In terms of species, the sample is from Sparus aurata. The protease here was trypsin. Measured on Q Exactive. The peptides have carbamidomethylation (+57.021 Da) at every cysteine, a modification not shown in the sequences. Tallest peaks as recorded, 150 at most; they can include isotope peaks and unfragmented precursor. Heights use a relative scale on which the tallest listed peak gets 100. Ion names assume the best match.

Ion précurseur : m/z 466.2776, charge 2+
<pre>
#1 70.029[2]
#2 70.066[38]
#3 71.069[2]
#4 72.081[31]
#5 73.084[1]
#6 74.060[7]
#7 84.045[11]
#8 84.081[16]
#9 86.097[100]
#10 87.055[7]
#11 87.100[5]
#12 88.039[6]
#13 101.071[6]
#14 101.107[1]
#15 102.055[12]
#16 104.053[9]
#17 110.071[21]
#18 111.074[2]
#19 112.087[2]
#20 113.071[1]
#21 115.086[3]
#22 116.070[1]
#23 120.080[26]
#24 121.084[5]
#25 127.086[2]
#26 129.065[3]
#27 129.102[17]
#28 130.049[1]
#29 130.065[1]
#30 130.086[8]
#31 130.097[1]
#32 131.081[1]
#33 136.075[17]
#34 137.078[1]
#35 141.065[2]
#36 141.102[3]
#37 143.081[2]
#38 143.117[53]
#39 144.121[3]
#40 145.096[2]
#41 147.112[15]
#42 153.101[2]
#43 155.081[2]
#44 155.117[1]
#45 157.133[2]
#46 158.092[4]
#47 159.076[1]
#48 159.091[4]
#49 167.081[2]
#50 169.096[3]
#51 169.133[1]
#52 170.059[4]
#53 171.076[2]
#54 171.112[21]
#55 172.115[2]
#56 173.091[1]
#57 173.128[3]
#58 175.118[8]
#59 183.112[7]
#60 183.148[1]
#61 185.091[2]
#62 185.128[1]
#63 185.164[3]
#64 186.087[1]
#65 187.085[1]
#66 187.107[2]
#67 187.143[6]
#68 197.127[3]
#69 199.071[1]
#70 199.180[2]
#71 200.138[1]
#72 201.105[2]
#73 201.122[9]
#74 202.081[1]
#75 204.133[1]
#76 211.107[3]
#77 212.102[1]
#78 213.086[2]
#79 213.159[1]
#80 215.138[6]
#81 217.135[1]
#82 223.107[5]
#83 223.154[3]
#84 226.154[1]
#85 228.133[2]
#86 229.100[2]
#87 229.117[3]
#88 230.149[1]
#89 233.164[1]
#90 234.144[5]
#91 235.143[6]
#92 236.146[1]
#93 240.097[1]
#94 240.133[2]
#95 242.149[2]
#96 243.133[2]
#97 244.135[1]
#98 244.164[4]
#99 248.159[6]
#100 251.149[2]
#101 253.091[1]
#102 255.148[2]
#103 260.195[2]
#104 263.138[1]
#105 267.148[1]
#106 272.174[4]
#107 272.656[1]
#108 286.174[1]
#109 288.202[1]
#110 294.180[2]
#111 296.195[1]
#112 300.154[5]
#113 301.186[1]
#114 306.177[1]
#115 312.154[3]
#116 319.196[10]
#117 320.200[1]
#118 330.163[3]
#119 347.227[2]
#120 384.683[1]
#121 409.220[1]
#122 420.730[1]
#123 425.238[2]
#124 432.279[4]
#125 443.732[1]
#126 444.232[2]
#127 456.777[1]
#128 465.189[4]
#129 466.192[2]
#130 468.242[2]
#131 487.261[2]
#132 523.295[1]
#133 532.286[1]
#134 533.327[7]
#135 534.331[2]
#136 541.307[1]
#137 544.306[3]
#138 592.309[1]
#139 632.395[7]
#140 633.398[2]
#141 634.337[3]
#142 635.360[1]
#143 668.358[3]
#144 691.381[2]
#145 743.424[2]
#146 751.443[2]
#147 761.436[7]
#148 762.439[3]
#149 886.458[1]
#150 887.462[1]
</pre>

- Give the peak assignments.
  147.11 → y1
248.16 → y2
319.20 → y3
432.28 → y4
533.33 → y5
632.40 → y6
761.44 → y7
171.11 → b2
300.15 → b3
129.10 → y1-H2O
130.09 → y1-NH3
230.15 → y2-H2O
301.19 → y3-H2O
743.42 → y7-H2O
153.10 → b2-H2O
143.12 → a2
145.10 → internal AT-CO
155.08 → internal AT-H2O
157.13 → internal IA-CO
173.09 → internal AT
173.13 → internal VT-CO
183.11 → internal VT-H2O
185.13 → internal IA
187.14 → internal TI-CO
197.13 → internal TI-H2O
201.12 → internal VT
211.11 → internal EV-H2O
215.14 → internal TI
229.12 → internal EV
243.13 → internal LE
286.17 → internal TIA
312.15 → internal EVT-H2O
330.16 → internal EVT
72.08 → V immonium
74.06 → T immonium
84.05 → E-H2O immonium
84.08 → K-NH3 immonium
86.10 → L/I immonium
101.11 → K immonium
102.06 → E immonium
73.08 → V immonium 13C
87.10 → L/I immonium 13C
144.12 → a2 13C
172.12 → b2 13C
320.20 → y3 13C
534.33 → y5 13C
633.40 → y6 13C
762.44 → y7 13C

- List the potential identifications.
  1) GLEVTIATK (confidence 0.99)

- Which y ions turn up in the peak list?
  y1, y2, y3, y4, y5, y6 and y7.

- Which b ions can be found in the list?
  b2 and b3.

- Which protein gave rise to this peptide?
  Glutathione reductase (GSR, A0A671XW88), residues 316 to 324; it is shared, with other genes numbering 1.